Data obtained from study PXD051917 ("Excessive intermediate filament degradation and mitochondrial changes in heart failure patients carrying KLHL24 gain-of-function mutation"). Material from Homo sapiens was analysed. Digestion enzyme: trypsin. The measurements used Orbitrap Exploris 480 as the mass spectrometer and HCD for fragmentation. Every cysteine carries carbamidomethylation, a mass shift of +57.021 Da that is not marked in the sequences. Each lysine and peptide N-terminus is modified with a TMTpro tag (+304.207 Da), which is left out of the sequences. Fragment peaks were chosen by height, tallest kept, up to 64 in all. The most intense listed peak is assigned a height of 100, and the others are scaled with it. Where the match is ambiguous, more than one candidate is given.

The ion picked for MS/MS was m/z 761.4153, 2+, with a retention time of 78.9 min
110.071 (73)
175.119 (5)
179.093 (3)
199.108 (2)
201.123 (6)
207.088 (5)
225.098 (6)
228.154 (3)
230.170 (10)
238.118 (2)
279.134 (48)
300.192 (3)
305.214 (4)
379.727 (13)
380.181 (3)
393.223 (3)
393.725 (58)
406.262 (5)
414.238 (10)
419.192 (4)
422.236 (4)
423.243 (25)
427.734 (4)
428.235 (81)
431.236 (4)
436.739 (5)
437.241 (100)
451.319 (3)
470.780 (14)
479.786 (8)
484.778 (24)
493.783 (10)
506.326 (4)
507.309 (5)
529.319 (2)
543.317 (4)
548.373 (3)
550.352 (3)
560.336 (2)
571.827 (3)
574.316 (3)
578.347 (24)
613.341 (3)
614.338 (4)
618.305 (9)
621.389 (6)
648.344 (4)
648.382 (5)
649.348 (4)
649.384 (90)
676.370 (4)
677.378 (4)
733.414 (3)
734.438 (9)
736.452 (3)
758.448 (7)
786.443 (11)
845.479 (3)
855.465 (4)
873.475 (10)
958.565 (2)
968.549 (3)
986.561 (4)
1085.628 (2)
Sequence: TTAAHSLVGTPY, probability 0.99
Modified residues: only the fixed ones
Error: +0.1 ppm
Precursor neutral mass: 1520.816 Da
Assignments:
* 279.134 = y2
* 380.181 = y3
* 406.262 = b1
* 507.309 = b2
* 578.347 = b3
* 649.384 = b4
* 786.443 = b5
* 873.475 = b6
* 437.241 = b6(2+)
* 986.561 = b7
* 493.783 = b7(2+)
* 1085.628 = b8
* 543.317 = b8(2+)
* 571.827 = b9(2+)
* 419.192 = y4-H2O
* 560.336 = b3-H2O
* 855.465 = b6-H2O
* 428.235 = b6-H2O(2+)
* 968.549 = b7-H2O
* 484.778 = b7-H2O(2+)
* 613.341 = b10-H2O(2+)
* 550.352 = a3
* 621.389 = a4
* 758.448 = a5
* 845.479 = a6
* 958.565 = a7
* 199.108 = int. TP
* 201.123 = int. SL
* 207.088 = int. HS-H2O
* 225.098 = int. HS
* 300.192 = int. SLV
* 110.071 = imm. H
* 305.214 = whole tag